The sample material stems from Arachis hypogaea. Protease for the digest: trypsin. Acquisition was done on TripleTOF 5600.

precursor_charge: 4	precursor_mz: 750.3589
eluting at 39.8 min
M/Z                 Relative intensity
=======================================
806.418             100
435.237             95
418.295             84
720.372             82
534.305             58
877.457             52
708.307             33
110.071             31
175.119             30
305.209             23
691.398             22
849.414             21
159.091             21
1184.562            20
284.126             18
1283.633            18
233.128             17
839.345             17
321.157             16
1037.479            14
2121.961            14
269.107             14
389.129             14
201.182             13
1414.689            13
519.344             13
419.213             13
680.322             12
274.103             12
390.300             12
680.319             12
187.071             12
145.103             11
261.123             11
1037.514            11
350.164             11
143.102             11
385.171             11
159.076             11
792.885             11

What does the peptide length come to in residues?
Length: 24 residues.

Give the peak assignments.
y1 at 175.119 | y3 at 435.237 | y4 at 534.305 | y6 at 720.372 | y7 at 849.414 | y9 at 1037.479 | y10 at 1184.562 | y11 at 1283.633 | y12 at 1414.689 | y18 at 2121.961 | b1 at 418.295 | b2 at 519.344 | b4 at 691.398 | b5 at 806.418 | b6 at 877.457 | b12(2+) at 792.885 | y2-17 at 321.157 | a1 at 390.300 | internal TG at 159.076 | internal DA at 187.071 | internal PY-28 at 233.128 | internal PY at 261.123 | internal HM at 269.107 | internal TGD at 274.103 | internal DAP at 284.126 | internal PGET at 385.171 | internal TGDD at 389.129 | internal PGETWH at 708.307 | Imm-H at 110.071 | Imm-W at 159.091

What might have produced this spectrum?
[iTRAQ8plex]-ITGDDAPGETWHMVFSTEGEVPYR (prob. 0.99)

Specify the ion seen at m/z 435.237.
Peak at m/z 435.237, assigned y3: the last 3 residues (PYR), charge 1+.

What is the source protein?
Ferredoxin--NADP reductase, chloroplastic (Ahy_A01g003976, A0A445EUV7), residues 97 to 120 (not unique: other genes encoding it, 1).